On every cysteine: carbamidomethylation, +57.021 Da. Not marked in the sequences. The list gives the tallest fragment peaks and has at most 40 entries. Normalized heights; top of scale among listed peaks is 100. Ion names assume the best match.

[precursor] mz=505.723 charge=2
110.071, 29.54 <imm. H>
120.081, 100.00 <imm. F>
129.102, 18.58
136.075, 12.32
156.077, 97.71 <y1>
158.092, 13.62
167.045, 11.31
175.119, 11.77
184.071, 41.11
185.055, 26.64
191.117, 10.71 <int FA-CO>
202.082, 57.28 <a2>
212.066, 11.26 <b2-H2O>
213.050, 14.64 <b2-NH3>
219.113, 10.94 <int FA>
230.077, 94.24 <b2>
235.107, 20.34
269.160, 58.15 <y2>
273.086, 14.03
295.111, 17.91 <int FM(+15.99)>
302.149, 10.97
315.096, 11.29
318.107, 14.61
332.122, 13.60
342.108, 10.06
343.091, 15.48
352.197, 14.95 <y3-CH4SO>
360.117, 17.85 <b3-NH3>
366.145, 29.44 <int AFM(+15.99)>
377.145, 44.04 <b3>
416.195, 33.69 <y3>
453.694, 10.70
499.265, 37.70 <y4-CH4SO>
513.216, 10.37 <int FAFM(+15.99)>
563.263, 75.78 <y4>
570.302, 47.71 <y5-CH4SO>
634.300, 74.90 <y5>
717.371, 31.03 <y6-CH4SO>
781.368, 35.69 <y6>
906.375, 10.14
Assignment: NDFAFM(+15.99)LH
Confidence: high, 99%
Modified residues: oxidation on M6
Chemical formula: C46H63N11O13S
Bonds covered: 6 of 7
Order taken from the database: N1-D2

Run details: Sample species: Homo sapiens. Peptide fragmentation: HCD.